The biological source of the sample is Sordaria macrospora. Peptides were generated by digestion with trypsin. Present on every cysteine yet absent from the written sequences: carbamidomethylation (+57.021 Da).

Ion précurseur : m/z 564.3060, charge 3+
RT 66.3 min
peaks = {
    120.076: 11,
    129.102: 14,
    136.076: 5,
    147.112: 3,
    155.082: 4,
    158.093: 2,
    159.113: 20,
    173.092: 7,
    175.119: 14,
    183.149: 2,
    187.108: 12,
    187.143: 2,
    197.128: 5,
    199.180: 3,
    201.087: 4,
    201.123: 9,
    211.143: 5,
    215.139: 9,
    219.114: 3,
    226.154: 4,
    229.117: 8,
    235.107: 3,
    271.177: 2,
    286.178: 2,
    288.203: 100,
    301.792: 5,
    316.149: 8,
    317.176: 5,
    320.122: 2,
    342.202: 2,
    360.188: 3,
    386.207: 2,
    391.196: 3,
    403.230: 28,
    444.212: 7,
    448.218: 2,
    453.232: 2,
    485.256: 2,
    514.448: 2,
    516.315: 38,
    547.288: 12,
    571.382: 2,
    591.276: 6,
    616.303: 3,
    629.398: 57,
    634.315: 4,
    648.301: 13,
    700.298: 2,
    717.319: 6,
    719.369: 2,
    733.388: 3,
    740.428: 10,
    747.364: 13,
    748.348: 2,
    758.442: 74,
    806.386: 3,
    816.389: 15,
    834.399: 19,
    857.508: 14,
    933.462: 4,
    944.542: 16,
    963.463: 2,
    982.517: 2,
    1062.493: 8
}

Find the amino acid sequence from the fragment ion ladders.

With m/z 564.3060 and charge 3+, the precursor has a neutral mass of 1689.896 Da.

y series from the C-terminal end, starting value H2O + H+ (19.018):
y1 175.119: +156.101 = R
y2 288.203: +113.084 = L/I
y3 403.230: +115.027 = D
y4 516.315: +113.085 = L/I
y5 629.398: +113.083 = L/I
y6 758.442: +129.044 = E
y7 857.508: +99.066 = V
y8 944.542: +87.034 = S
Final y -> MH+: 746.36 = an unread stretch

In the b series, reading runs from the N-terminus and begins at a proton (1.007):
b2 201.087: +200.080 = possibly A + E (order not shown)
b4 444.212: +243.125 = possibly D + K, or R + S (order not shown)
b5 591.276: +147.064 = F
b6 648.301: +57.025 = G
b7 747.364: +99.063 = V
b8 834.399: +87.035 = S
b9 933.462: +99.063 = V

Combined: [200.080][243.125]FGVSVELLDLR. These steps give only the mass of each gap. I and L are not distinguished.

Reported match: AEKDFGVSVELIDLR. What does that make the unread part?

200.080 Da is AE, whose residues add up to 200.080.
243.125 Da is KD, whose residues add up to 243.122.
The peptide's calculated mass is 1689.894 Da.

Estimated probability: 99%
Annotation: 158.093 (y1-NH3), 159.113 (int. VS-CO), 173.092 (a2), 175.119 (y1), 187.108 (int. VS), 201.087 (b2), 201.123 (int. VE-CO), 229.117 (int. VE), 271.177 (y2-NH3), 286.178 (int. VSV), 288.203 (y2), 316.149 (int. SVE), 320.122 (int. DFG), 342.202 (int. VEL), 386.207 (y3-NH3), 391.196 (int. KDF), 403.230 (y3), 444.212 (b4), 448.218 (int. KDFG), 516.315 (y4), 591.276 (b5), 629.398 (y5), 648.301 (b6), 719.369 (a7), 740.428 (y6-H2O), 747.364 (b7), 758.442 (y6), 816.389 (b8-H2O), 834.399 (b8), 857.508 (y7), 933.462 (b9), 944.542 (y8)